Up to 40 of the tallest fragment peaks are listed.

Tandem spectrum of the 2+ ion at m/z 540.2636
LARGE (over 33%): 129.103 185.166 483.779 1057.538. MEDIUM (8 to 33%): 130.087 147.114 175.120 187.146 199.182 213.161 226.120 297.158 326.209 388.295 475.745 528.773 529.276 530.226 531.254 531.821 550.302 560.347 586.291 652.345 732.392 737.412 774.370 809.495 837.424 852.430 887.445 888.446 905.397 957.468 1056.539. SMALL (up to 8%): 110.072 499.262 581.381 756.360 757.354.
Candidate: EREDLFDR
Assignment confidence: highly likely
Close rivals: none found
Mods: none | Theoretical neutral mass: 1078.5043 Da | Mass error: +7.7 ppm | Bond coverage: 3 of 7 | Observed mass: 1078.513 Da
Ions assigned: 175.12 -> y1 +R, 550.30 -> y4 +LFD, 475.75 -> y7^2 +RED, 530.23 -> b4, 905.40 -> b7 +LFD, 531.25 -> parent-H2O^2
Likely co-fragmented peptide: NRVEVRPPL [z=2] - 326.21 -> y3, 499.26 -> b4, 581.38 -> y5, 809.50 -> y7

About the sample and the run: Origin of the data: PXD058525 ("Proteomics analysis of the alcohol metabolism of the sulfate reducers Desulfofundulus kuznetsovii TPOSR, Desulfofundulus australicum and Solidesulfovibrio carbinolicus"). The sample: material: cells; genotype: wild type; treatment: electron donor: methanol; dose: 20 mM; medium: sulfate basal medium with cobalt and vitamin B12; time: mid-exponential phase. Proteolysis was carried out with trypsin. Spectra were acquired by HCD fragmentation; the instrument was Orbitrap Exploris 480.